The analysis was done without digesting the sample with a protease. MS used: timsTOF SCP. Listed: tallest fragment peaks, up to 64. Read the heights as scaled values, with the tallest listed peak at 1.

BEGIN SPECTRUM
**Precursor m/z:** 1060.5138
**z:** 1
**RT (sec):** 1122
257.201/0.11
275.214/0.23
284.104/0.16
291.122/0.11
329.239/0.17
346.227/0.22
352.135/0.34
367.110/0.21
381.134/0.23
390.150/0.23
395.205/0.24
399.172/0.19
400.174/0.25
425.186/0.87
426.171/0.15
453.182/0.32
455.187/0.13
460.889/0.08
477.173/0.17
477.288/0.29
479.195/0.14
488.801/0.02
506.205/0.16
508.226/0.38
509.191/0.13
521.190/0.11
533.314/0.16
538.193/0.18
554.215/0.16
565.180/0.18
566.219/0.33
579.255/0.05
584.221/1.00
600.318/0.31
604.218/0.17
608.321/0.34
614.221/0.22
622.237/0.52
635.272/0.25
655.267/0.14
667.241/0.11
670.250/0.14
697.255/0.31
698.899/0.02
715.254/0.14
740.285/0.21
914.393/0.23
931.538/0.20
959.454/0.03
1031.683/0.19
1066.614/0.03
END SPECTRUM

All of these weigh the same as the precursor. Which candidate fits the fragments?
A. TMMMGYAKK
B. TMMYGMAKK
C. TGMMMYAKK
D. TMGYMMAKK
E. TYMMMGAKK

D, peptide TMGYMMAKK.

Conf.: 0.99
What each peak is:
257.201 → y2-H2O
275.214 → y2
352.135 → int MGY
425.186 → a4
453.182 → b4
477.288 → y4
566.219 → b5-H2O
584.221 → b5
608.321 → y5
697.255 → b6-H2O
715.254 → b6
914.393 → b8
959.454 → y8